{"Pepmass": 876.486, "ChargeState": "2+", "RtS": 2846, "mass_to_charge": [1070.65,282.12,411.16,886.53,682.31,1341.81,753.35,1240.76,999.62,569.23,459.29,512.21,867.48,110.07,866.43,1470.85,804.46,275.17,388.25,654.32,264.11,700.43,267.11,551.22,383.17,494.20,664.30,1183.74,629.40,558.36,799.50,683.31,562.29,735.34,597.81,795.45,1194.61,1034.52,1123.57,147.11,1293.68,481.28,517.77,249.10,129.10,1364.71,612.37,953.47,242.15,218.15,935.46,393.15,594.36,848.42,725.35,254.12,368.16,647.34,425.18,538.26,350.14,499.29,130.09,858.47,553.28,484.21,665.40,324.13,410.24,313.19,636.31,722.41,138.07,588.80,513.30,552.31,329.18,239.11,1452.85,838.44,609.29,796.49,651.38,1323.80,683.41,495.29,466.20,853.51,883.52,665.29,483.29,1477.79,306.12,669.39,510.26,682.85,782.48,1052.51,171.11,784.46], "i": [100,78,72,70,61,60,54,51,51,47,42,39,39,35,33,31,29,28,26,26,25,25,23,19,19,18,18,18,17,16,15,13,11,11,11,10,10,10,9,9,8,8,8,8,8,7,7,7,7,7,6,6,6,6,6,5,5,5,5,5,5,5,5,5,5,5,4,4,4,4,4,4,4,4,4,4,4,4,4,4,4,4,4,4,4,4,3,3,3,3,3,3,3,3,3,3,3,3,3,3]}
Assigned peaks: 110.07: imm H | 129.10: y1-H2O | 130.09: y1-NH3 | 147.11: y1 | 171.11: int(GI) | 218.15: y2 | 239.11: int(HE-CO) | 242.15: int(GIA) | 249.10: int(HE-H2O) | 254.12: a3 | 264.11: b3-H2O | 267.11: int(HE) | 275.17: y3 | 282.12: b3 | 306.12: int(GHE-H2O) | 313.19: int(AAVA) | 324.13: int(GHE) | 329.18: int(SVAA) | 350.14: int(HET-H2O) | 368.16: int(HET) | 383.17: a4 | 388.25: y4 | 393.15: b4-H2O | 411.16: b4 | 425.18: int(GHET) | 459.29: y5 | 484.21: a5 | 494.20: b5-H2O | 512.21: b5 | 517.77: b11-H2O^2+ | 551.22: b6-H2O | 553.28: b12-H2O^2+ | 558.36: y6 | 562.29: b12^2+ | 569.23: b6 | 588.80: b13-H2O^2+ | 597.81: b13^2+ | 612.37: y7-NH3 | 629.40: y7 | 647.34: b14^2+ | 654.32: a7 | 664.30: b7-H2O | 682.31: b7 | 682.85: b15^2+ | 683.41: y8-NH3 | 700.43: y8 | 725.35: a8 | 735.34: b8-H2O | 753.35: b8 | 782.48: y9-NH3 | 795.45: y17-H2O^2+ | 799.50: y9 | 804.46: y17^2+ | 838.44: a9 | 848.42: b9-H2O | 866.43: b9 | 867.48: prec-H2O^2+ | 886.53: y10 | 935.46: b10-H2O | 953.47: b10 | 999.62: y11 | 1034.52: b11-H2O | 1070.65: y12 | 1123.57: b12 | 1183.74: y13 | 1194.61: b13 | 1240.76: y14 | 1293.68: b14 | 1323.80: y15-H2O | 1341.81: y15 | 1364.71: b15 | 1452.85: y16-H2O | 1470.85: y16 | 1477.79: b16
Best hit: SGHETGIAISVAAVALGAK - 0.99
PTMs: none | Formula: C76H130N22O25 | Monoisotopic mass: 1750.9577 Da | Bonds covered: 17 of 18 | Protein: N-acetylneuraminate-9-phosphate synthase (NANS, Q9NR45) | Position in protein: 215-233 | Protein's organism: Homo sapiens | Precursor neutral mass: 1750.957 Da

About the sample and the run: Source organism: Homo sapiens. The fragments were produced by HCD.